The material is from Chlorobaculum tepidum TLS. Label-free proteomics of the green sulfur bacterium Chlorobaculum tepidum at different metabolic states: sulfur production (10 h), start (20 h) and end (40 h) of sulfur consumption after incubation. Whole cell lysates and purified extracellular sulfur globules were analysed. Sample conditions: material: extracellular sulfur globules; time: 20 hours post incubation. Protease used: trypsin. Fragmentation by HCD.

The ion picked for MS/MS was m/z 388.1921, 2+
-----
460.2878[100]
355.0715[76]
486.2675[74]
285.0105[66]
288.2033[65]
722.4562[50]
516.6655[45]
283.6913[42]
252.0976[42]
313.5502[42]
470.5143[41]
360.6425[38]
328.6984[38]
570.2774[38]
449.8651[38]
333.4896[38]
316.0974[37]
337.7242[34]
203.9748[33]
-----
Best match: (pyro)-QGM(ox)ATLR
Posterior probability: 90%
Could also be: none close
Precursor error: +0.3 ppm | Bonds covered: 2 of 6 | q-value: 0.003 | Source protein: Elongation factor Tu (tuf, Q8KAH0) | Location: 39-45 | Protein's organism: Chlorobaculum tepidum | Measured neutral mass: 774.370 Da
Peak labels: {"252.0976": "b3-CH4SO", "288.2033": "y2", "316.0974": "b3", "460.2878": "y4"}